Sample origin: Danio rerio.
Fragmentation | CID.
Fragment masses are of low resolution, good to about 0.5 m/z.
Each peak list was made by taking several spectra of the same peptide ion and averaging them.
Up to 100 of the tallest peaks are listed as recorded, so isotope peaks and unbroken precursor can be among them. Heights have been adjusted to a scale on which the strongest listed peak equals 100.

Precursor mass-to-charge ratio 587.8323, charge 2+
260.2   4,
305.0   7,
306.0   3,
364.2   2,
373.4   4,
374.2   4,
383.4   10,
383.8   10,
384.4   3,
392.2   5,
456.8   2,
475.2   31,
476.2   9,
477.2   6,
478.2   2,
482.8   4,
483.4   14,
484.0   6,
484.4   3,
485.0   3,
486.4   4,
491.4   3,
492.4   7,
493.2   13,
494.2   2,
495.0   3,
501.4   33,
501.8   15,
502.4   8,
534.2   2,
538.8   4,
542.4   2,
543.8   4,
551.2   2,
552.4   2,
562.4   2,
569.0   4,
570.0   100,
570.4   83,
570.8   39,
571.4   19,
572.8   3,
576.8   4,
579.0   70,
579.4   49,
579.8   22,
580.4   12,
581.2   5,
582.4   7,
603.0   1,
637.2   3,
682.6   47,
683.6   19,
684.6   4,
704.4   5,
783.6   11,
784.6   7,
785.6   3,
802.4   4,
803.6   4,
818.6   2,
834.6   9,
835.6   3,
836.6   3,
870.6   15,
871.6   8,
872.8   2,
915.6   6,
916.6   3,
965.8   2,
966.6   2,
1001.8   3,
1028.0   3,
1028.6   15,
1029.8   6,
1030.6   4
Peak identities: 260.2: y2; 373.4: y3; 486.4: y4; 682.6: y6; 783.6: y7; 870.6: y8; 501.4: y9^2+; 392.2: b3; 493.2: b4; 802.4: b7; 915.6: b8; 1028.6: b9; 383.4: y7-H2O^2+; 374.2: b3-H2O; 475.2: b4-H2O; 364.2: a3; 579.0: prec-H2O^2+; 476.2: b4-H2O isotope; 494.2: b4 isotope; 683.6: y6 isotope; 784.6: y7 isotope; 871.6: y8 isotope; 916.6: b8 isotope
Plausible peptides:
  (ac)-MMSTPVILLK (confidence 99%)
Molecular formula: C53H95N11O14S2
Intensity explained: 38%